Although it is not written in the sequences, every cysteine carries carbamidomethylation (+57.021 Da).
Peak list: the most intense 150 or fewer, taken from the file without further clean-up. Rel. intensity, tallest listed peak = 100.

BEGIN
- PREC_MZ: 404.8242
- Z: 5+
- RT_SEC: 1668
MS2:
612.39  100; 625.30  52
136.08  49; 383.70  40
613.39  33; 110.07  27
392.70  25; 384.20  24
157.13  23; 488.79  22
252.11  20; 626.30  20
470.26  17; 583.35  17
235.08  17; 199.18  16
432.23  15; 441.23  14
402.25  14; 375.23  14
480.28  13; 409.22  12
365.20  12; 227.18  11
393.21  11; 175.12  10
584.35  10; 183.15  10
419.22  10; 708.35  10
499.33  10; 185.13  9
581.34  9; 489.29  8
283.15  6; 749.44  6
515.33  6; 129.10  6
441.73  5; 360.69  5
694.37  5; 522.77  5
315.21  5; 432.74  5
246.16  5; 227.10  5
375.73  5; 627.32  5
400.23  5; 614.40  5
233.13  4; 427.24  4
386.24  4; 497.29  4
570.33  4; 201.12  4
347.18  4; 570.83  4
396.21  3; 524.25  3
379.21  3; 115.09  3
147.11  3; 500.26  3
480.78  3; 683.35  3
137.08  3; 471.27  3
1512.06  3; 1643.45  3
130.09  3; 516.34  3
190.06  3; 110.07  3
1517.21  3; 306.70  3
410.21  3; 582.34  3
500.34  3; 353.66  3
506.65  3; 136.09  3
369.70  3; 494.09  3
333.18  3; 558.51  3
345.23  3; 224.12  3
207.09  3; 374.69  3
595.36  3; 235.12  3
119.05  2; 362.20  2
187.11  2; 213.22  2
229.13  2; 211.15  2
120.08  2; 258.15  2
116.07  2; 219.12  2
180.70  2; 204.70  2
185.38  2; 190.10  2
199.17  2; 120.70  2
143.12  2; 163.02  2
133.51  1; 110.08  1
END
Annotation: y1+ +R (175.12); y2+ +A (246.16); y3+ +V (345.23); y4+ +G (402.25); y5+ +I (515.33); y6+ +P (612.39); y6++ (306.70); y7+ +H (749.44); y7++ (375.23); y9++ +IN (488.79); y10++ +Y (570.33); b3+ +RKD (400.23); b4+ +P (497.29); b6+ +EG (683.35); b7++ +T (392.70); b8++ +P (441.23); b9++ +Y (522.77); y2-NH3+ (229.13); y6-NH3+ (595.36); y9-NH3++ (480.28); b6-H2O++ (333.18); b7-H2O++ (383.70); b8-H2O++ (432.23); b11-H2O++ (627.32); internal PI-CO (183.15); internal PI (211.15); internal NH-CO (224.12); internal PE (227.10); internal HP (235.12); internal NH (252.11); internal INH (365.20); Imm-H (110.07); Imm-Y (136.08); Imm-Y M+1 (137.08); y7++ M+1 (375.73); b7-H2O++ M+1 (384.20); b7++ M+1 (393.21); b8++ M+1 (441.73); y9++ M+1 (489.29); y5+ M+1 (516.34); y10++ M+1 (570.83); y6+ M+1 (613.39); y6+ M+2 (614.40)
Candidate: RKDPEGTPYINHPIGVAR, probability 99%
Mods: none | Formula: C89H142N28O26 | Precursor error: +9.7 ppm | Intensity explained: 58% | Taxon: Homo sapiens | Neutral mass: 2019.085 Da | Stretches of unproven order: R1-D3, E5-G6, I10-N11

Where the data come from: Sampled organism(s): Homo sapiens. The protein sample was treated with trypsin for digestion. Fragmentation by HCD.